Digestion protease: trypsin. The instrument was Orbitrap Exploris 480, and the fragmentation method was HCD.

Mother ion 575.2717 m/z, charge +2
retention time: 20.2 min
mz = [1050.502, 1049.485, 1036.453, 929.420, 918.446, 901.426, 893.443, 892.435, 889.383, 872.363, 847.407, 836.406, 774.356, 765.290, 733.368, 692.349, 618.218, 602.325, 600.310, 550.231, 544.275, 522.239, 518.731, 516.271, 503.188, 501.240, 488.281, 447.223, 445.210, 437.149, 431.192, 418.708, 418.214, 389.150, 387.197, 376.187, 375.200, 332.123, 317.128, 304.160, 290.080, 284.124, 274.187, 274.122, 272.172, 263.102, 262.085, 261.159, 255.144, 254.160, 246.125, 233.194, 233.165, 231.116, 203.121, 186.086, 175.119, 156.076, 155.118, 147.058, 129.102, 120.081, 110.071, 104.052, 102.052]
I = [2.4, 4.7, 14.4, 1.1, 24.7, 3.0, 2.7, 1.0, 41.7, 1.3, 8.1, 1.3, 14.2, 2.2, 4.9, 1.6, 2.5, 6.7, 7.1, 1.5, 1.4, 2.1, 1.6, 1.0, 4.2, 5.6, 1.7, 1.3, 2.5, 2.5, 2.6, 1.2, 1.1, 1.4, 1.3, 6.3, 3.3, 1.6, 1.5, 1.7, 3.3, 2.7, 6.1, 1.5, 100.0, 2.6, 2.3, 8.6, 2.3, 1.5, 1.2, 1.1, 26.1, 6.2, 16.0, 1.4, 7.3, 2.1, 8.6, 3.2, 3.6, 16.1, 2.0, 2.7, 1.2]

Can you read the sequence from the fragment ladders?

The precursor at m/z 575.2717, charge 2+, has a neutral mass of 1148.529 Da.

y series | from C-terminus | start H2O + H+ (19.018):
y1 175.119: +156.101 = R
y2 272.172: +97.053 = P
y3 387.197: +115.025 = D
y4 501.240: +114.043 = N
y5 600.310: +99.070 = V
y ion 774.356: +174.046 = a mass that would fit A + C, or S + S
y ion 889.383: +115.027 = D
y ion 1036.453: +147.070 = F
From the last y ion to the whole peptide (MH+): 113.08 = L/I

b ions in order from the N-terminus, measured from a proton (1.007):
b2 261.159: +260.152 = a mass that would fit F + L/I
b3 376.187: +115.028 = D
b ion 550.231: +174.044 = a mass that would fit A + C

The steps fix LFD[174.044 Da]VNDPR, where a mass stands for residues that they leave open. Each L may be isoleucine.

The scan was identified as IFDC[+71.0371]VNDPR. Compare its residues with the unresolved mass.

- C[+71.0371]: calculated 174.046, observed 174.044
The whole peptide comes to 1148.528 Da, against 1148.529 measured.

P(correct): 0.90
Annotated peaks: y1 at 175.119, y2 at 272.172, y3 at 387.197, y4 at 501.240, y5 at 600.310, y6 at 774.356, y7 at 889.383, y8 at 1036.453, y8^2+ at 518.731, b2 at 261.159, b3 at 376.187, b4 at 550.231, y2-H2O at 254.160, y2-NH3 at 255.144, y7-NH3 at 872.363, a2 at 233.165, a4 at 522.239, internal C[+71.0371]V-CO at 246.125, internal DC[+71.0371]-CO at 262.085, internal FD at 263.102, internal C[+71.0371]V at 274.122, internal DC[+71.0371] at 290.080, internal DC[+71.0371]V at 389.150, internal FDC[+71.0371] at 437.149, internal DC[+71.0371]VN at 503.188, imm F at 120.081